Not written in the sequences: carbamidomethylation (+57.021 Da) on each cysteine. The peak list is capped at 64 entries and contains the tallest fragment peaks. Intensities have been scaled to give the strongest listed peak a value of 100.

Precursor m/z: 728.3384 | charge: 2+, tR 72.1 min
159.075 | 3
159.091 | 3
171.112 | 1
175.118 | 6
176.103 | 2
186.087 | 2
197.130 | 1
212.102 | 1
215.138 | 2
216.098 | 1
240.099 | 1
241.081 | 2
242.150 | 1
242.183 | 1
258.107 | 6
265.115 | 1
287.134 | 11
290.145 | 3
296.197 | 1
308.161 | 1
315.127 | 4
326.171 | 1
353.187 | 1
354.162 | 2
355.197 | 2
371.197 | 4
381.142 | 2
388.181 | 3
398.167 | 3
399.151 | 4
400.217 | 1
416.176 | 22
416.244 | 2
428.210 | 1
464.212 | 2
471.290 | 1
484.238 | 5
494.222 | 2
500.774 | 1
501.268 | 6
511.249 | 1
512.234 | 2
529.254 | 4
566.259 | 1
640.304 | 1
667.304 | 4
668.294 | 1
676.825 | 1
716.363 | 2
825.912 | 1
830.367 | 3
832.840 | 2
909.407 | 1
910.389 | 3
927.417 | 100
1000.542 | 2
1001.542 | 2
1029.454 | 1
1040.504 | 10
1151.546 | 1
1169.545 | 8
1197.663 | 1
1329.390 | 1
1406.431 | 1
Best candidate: TGQEIPYTFEDR
ID confidence: near certain
PTMs: none
Precursor error: -3.8 ppm
Share of listed intensity explained: 78%
Bond coverage: 9 of 11
Observed mass: 1454.662 Da
Residues the ladder does not order: T1-G2, F9-E10
Explained peaks:
- y7, 927.417
- b4, 416.176
- b3, 287.134
- y8, 1040.504
- y9, 1169.545
- internal QE, 258.107
- a5, 501.268
- y1, 175.118
- b5, 529.254
- b4-NH3, 399.151
- y5, 667.304
- internal GQE, 315.127
- y7-NH3, 910.389
- y2, 290.145
- b2, 159.075
- y6, 830.367
- a4, 388.181
- b4-H2O, 398.167
- internal GQ, 186.087
- y7++, 464.212
- b5-NH3, 512.234
- y10-H2O++, 640.304
- internal QE-H2O, 240.099
- y4, 566.259
- y7-H2O, 909.407
- b5-H2O, 511.249
- internal GQEI, 428.210
- internal YT, 265.115

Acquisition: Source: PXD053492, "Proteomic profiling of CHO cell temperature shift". Taxon: Cricetulus griseus. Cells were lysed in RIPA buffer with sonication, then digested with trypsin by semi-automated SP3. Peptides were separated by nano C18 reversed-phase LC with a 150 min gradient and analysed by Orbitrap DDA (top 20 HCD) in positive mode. The sample: strain: CHO-K1 (monoclonal antibody producing); material: cells; medium: SFM-II; treatment: temperature shift to 31 °C. Protease used: trypsin. The instrument in this experiment was Orbitrap Eclipse; ions were fragmented by HCD.